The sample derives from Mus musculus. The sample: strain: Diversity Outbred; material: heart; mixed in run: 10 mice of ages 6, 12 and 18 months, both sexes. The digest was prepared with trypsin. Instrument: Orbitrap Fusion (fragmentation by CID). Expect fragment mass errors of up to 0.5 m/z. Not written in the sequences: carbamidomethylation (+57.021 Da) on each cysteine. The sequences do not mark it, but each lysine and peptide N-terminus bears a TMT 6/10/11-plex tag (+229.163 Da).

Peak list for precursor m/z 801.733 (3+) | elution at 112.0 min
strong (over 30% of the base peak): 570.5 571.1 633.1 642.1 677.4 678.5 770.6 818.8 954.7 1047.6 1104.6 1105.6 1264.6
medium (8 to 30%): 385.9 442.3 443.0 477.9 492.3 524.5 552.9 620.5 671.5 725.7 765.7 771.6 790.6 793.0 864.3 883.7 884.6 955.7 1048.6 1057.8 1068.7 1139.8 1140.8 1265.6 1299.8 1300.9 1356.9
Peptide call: DVGGIVLANACGPCIGQW[Oxidation]DR
Match confidence: likely
Ions assigned:
385.9 b6++
477.9 b8++
492.3 y3
524.5 y8++
552.9 y9++
570.5 b10++
620.5 y4
633.1 y10++
671.5 b5
677.4 y5
678.5 y5 isotope
725.7 y12++
770.6 b6
771.6 b6 isotope
790.6 y6
864.3 b15++
883.7 b7
884.6 b7 isotope
954.7 b8
955.7 b8 isotope
1047.6 y8
1048.6 y8 isotope
1057.8 b18++
1068.7 b9
1104.6 y9
1105.6 y9 isotope
1139.8 b10
1140.8 b10 isotope
1264.6 y10
1265.6 y10 isotope
1299.8 b11
1300.9 b11 isotope
1356.9 b12